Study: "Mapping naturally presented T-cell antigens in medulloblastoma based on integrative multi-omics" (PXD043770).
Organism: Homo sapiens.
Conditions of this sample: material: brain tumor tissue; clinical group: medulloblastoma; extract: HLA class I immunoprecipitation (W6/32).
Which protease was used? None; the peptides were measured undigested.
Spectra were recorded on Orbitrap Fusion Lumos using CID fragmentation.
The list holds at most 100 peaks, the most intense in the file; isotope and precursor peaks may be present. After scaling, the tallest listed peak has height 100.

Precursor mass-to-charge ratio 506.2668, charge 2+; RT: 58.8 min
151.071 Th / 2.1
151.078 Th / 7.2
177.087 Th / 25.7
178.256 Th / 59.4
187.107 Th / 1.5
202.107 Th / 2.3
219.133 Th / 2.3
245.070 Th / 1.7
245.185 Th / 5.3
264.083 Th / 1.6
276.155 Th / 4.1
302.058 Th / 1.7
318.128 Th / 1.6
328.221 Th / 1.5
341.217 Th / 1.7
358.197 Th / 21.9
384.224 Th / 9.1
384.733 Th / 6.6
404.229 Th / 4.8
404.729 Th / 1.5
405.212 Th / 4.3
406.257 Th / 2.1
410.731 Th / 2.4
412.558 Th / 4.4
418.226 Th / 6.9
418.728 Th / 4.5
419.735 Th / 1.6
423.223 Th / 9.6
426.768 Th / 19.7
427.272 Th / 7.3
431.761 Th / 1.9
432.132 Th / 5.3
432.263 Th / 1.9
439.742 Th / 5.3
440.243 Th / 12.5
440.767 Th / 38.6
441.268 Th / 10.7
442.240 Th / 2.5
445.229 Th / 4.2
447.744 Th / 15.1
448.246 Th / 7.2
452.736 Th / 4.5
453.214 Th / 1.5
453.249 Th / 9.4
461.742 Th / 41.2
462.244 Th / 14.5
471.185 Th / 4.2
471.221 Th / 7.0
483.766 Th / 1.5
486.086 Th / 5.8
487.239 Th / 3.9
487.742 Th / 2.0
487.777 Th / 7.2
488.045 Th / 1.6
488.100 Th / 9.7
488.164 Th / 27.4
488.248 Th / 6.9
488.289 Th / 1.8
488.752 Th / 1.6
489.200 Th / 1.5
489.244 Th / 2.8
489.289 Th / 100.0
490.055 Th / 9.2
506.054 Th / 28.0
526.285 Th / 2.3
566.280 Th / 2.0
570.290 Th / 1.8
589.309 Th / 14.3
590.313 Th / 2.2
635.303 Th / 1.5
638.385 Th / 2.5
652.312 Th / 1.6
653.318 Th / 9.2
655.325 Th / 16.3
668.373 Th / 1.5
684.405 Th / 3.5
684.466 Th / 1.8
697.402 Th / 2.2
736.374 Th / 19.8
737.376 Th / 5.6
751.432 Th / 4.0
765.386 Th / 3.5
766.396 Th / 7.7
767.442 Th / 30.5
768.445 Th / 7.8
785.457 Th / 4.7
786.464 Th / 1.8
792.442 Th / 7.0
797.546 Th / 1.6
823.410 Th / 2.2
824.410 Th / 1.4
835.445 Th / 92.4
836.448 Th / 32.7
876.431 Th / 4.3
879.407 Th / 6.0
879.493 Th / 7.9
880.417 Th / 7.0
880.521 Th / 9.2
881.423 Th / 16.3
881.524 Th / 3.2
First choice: GDRIFFVSA 0.99
Elemental formula: C47H70N12O13; Theoretical neutral mass: 1010.5185 Da; Matched intensity: 30%; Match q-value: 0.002; Taxon: Homo sapiens
Ion assignments:
177.09 → y2
276.16 → y3
405.21 → y4-H2O
418.23 → b7++
418.73 → b7++ M+1
423.22 → y4
442.24 → b4
452.74 → b8-H2O++
461.74 → b8++
462.24 → b8++ M+1
570.29 → y5
589.31 → b5
590.31 → b5 M+1
736.37 → b6
737.38 → b6 M+1
835.45 → b7
836.45 → b7 M+1